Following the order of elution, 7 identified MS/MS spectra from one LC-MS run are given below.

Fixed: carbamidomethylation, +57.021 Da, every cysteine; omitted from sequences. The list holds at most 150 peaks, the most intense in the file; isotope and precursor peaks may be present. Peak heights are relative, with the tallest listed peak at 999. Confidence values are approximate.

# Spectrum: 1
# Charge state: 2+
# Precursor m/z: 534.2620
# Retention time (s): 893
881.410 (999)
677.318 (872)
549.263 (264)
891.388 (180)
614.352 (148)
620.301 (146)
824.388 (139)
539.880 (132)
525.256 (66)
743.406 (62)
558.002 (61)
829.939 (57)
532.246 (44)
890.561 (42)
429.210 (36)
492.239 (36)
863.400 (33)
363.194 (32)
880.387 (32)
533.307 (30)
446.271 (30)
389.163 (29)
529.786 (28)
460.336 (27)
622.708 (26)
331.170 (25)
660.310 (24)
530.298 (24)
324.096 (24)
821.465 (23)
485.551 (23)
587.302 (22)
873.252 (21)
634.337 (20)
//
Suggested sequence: SVGFGAGTESR, very high
Precursor neutral mass: 1066.509 Da; Order not shown by the fragments: S1-V2, F4-G5, E9-R11
Identified fragments: 492.24 [y4+]; 549.26 [y5+]; 620.30 [y6+]; 824.39 [y8+]; 881.41 [y9+]; 677.32 [b8+]; 863.40 [y9-H2O+]; 525.26 [prec-H2O++]

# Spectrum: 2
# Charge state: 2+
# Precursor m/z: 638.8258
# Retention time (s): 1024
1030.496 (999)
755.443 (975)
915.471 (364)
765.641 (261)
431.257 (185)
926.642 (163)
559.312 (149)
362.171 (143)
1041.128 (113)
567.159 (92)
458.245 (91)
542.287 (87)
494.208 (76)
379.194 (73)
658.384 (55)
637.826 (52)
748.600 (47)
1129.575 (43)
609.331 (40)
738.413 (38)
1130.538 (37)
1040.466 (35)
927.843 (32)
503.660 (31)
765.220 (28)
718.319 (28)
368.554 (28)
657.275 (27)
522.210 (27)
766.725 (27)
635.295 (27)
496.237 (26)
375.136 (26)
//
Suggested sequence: FVDCPVQGNIK, very high
Precursor neutral mass: 1275.637 Da; Order not shown by the fragments: G8-I10
Identified fragments: 431.26 [y4+]; 559.31 [y5+]; 658.38 [y6+]; 755.44 [y7+]; 915.47 [y8+]; 458.25 [y8++]; 1030.50 [y9+]; 1129.58 [y10+]; 362.17 [b3+]; 522.21 [b4+]; 718.32 [b6+]; 1130.54 [b10+]; 542.29 [y5-NH3+]; 738.41 [y7-NH3+]; 494.21 [a4+]; 375.14 [int. VDC]; 609.33 [int. PVQGNI]

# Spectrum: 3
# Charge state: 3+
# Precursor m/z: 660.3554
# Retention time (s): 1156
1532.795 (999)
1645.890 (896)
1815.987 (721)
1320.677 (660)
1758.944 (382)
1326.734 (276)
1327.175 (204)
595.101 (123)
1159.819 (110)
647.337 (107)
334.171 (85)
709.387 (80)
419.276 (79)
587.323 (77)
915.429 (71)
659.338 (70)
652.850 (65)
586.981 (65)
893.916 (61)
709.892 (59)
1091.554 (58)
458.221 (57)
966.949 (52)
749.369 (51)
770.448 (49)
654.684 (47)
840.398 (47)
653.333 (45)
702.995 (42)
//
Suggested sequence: YGLIDLDVTTKDGRPTSK, high
Precursor neutral mass: 1978.044 Da; Order not shown by the fragments: D7-T10, K11-K18
Identified fragments: 652.85 [y12++]; 709.39 [y13++]; 1532.80 [y14+]; 1645.89 [y15+]; 1758.94 [y16+]; 1815.99 [y17+]; 334.17 [b3+]; 1091.55 [b10+]; 654.68 [prec-NH3+++]; 709.89 [y13++ M+1]

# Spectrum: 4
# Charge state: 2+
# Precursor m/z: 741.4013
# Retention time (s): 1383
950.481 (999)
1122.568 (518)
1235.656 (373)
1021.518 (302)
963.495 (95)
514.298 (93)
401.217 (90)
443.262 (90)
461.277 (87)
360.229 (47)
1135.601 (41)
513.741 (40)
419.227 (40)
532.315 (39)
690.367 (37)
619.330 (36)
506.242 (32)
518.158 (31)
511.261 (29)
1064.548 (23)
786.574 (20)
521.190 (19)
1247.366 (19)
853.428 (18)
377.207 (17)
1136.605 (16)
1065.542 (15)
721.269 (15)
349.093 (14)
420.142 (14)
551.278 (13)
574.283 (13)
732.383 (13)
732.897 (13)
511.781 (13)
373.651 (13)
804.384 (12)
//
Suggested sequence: FVITAPYALETEK, very high
Precursor neutral mass: 1480.788 Da; Order not shown by the fragments: F1-V2, T11-K13
Identified fragments: 377.21 [y3+]; 506.24 [y4+]; 619.33 [y5+]; 690.37 [y6+]; 853.43 [y7+]; 950.48 [y8+]; 1021.52 [y9+]; 511.26 [y9++]; 1122.57 [y10+]; 1235.66 [y11+]; 360.23 [b3+]; 461.28 [b4+]; 532.32 [b5+]; 443.26 [b4-H2O+]; 514.30 [b5-H2O+]; 732.38 [prec-H2O++]; 732.90 [prec-NH3++]; 574.28 [int. PYALE]

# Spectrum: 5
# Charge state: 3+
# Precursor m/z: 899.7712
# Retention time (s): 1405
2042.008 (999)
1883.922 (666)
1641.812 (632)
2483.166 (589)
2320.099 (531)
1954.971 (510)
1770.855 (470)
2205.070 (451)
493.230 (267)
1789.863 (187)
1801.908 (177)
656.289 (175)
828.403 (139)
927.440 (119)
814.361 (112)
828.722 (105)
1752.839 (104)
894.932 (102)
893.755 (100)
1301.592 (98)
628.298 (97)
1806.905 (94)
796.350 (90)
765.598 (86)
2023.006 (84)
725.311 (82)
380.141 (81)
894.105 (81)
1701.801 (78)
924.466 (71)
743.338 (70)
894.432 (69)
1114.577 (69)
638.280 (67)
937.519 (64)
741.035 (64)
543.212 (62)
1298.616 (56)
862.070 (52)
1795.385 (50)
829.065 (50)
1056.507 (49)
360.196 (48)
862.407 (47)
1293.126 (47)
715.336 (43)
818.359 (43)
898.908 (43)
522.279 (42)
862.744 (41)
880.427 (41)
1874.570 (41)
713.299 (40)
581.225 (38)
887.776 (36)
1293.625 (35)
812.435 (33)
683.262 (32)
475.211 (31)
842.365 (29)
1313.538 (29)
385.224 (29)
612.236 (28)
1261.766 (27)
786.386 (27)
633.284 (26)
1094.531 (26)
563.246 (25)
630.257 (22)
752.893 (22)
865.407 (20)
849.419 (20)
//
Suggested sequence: ITYDYSALEPFVDTTTMNIHHTK, very high
Precursor neutral mass: 2696.292 Da; Order not shown by the fragments: P10-V12, D13-I19, H21-K23
Identified fragments: 385.22 [y3+]; 522.28 [y4+]; 1298.62 [y11+]; 1641.81 [y14+]; 1770.86 [y15+]; 1883.92 [y16+]; 1954.97 [y17+]; 2042.01 [y18+]; 2205.07 [y19+]; 2320.10 [y20+]; 2483.17 [y21+]; 862.07 [y22+++]; 493.23 [b4+]; 656.29 [b5+]; 814.36 [b7+]; 927.44 [b8+]; 1752.84 [y15-H2O+]; 1094.53 [y19-NH3++]; 360.20 [b3-H2O+]; 638.28 [b5-H2O+]; 725.31 [b6-H2O+]; 796.35 [b7-H2O+]; 628.30 [a5+]; 893.76 [prec-H2O+++]; 894.11 [prec-NH3+++]; 543.21 [int. TYDY]; 862.41 [y22+++ M+1]; 862.74 [y22+++ M+2]; 894.43 [prec-NH3+++ M+1]

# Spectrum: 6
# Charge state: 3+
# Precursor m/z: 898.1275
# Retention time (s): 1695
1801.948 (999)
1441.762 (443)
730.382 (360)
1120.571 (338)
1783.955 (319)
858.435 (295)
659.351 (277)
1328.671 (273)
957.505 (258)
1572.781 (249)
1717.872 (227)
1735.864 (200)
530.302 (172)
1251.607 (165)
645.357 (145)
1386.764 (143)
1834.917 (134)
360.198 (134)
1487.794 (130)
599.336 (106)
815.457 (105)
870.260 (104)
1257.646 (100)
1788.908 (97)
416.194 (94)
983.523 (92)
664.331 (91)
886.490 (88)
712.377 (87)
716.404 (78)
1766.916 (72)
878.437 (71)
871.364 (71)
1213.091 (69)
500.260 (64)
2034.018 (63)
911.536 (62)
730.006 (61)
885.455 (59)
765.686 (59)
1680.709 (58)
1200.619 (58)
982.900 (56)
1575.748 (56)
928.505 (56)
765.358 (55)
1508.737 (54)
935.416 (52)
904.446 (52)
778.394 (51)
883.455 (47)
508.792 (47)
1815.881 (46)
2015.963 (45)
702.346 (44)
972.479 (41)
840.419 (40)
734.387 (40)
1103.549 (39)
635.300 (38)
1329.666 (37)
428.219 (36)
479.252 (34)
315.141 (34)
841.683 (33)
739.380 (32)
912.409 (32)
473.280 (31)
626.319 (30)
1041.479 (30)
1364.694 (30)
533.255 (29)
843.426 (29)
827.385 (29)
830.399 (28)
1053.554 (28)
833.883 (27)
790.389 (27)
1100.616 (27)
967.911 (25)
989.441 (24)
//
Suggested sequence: AVLDTVNTASVEGALMYVQAEGINAR, very high
Precursor neutral mass: 2691.361 Da; Order not shown by the fragments: A1-V6, N7-A9, V11-E12, N24-R26
Identified fragments: 360.20 [y3+]; 473.28 [y4+]; 530.30 [y5+]; 659.35 [y6+]; 730.38 [y7+]; 858.44 [y8+]; 957.51 [y9+]; 479.25 [y9++]; 1120.57 [y10+]; 1251.61 [y11+]; 626.32 [y11++]; 1364.69 [y12+]; 904.45 [y17++]; 599.34 [b6+]; 885.46 [b9+]; 972.48 [b10+]; 1200.62 [b12+]; 1257.65 [b13+]; 1328.67 [b14+]; 1441.76 [b15+]; 1572.78 [b16+]; 1735.86 [b17+]; 1834.92 [b18+]; 2034.02 [b20+]; 712.38 [y7-H2O+]; 840.42 [y8-H2O+]; 1103.55 [y10-NH3+]; 1053.55 [b11-H2O+]; 1717.87 [b17-H2O+]; 1329.67 [b14+ M+1]

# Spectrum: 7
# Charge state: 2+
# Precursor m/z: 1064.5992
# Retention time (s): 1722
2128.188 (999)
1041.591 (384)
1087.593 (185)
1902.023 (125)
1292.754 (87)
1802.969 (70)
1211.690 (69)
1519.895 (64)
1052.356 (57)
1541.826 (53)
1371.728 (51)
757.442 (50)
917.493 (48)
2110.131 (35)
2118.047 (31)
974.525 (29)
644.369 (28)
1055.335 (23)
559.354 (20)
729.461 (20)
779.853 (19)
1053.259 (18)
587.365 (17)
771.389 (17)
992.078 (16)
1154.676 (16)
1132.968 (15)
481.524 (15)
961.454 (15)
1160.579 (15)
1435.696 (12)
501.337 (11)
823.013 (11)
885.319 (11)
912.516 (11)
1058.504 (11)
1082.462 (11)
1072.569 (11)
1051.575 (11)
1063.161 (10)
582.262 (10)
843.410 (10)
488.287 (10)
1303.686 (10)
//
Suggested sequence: LIVGGFGLCGIPENSIAALVK, high
Precursor neutral mass: 2127.184 Da; Order not shown by the fragments: G4-F6, P12-I16, A17-K21
Identified fragments: 501.34 [y5+]; 1041.59 [y10+]; 1154.68 [y11+]; 1211.69 [y12+]; 1371.73 [y13+]; 1541.83 [y15+]; 1802.97 [y18+]; 1902.02 [y19+]; 587.37 [b6+]; 644.37 [b7+]; 917.49 [b9+]; 974.53 [b10+]; 1087.59 [b11+]; 2128.19 [prec+]

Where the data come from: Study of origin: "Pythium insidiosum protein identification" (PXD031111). organism=Pythium sp. PV So7. The study profiles the secreted/extracellular proteome (secretome) of the human and animal pathogenic oomycete Pythium insidiosum, strain Pi-S, a clinical isolate. Cell-free culture filtrates from cultures grown at ambient (25 °C) and body (37 °C) temperature were analysed in duplicate to find temperature-responsive secreted proteins. Recorded for this sample: strain: Pi-S; material: cell-free culture filtrate; medium: Sabouraud dextrose broth; time: 7 days; treatment: 37 °C (body temperature). The proteins had been digested by trypsin. For these measurements the instrument was Bruker Daltonics micrOTOF series.